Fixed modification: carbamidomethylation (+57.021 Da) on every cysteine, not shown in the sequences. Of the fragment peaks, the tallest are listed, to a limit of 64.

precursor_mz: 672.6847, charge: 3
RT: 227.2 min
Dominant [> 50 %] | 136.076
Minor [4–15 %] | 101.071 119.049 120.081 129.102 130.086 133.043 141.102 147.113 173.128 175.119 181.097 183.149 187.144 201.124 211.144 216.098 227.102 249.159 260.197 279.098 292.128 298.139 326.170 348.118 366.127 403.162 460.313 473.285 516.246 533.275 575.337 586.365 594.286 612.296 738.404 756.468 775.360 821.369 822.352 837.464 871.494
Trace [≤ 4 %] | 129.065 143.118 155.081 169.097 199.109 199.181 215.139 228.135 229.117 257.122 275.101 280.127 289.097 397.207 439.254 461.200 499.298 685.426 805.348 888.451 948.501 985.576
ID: APEVSQYIYQVYDSILK, very likely
Modifications: none | Theoretical neutral mass: 2015.0252 Da | Precursor mass error: +3.5 ppm | Share of listed intensity explained: 66% | Order not fixed by the main ion series: A1-P2, S5-Q6, Y9-Q10
Assignments: 101.071 immonium Q, 129.102 y(1)-H2O, 130.086 y(1)-NH3, 136.076 immonium Y, 141.102 a(2), 147.113 y(1), 169.097 b(2), 173.128 internal SI-CO, 187.144 y(3)++, 199.109 internal PE-CO, 201.124 internal SI, 216.098 internal SQ, 227.102 internal PE, 228.135 internal QV, 229.117 internal EV, 260.197 y(2), 279.098 internal YD, 280.127 b(3)-H2O, 292.128 internal QY, 298.139 b(3), 326.170 internal PEV, 348.118 internal YDS-H2O, 366.127 internal YDS, 397.207 b(4), 460.313 y(4), 575.337 y(5), 594.286 b(6)-H2O, 612.296 b(6), 738.404 y(6), 775.360 b(7), 837.464 y(7), 888.451 b(8), 948.501 y(8)-NH3

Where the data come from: Taxon: Homo sapiens. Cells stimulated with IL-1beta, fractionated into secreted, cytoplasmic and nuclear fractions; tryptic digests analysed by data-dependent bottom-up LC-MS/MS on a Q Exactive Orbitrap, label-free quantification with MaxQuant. Sample conditions: strain: HUVEC (primary human umbilical vein endothelial cells); material: endothelial cells; treatment: interleukin 1-beta; extract: nuclear protein fraction; method: label-free DDA, Q Exactive. Proteolysis: trypsin. Peptides were fragmented with HCD.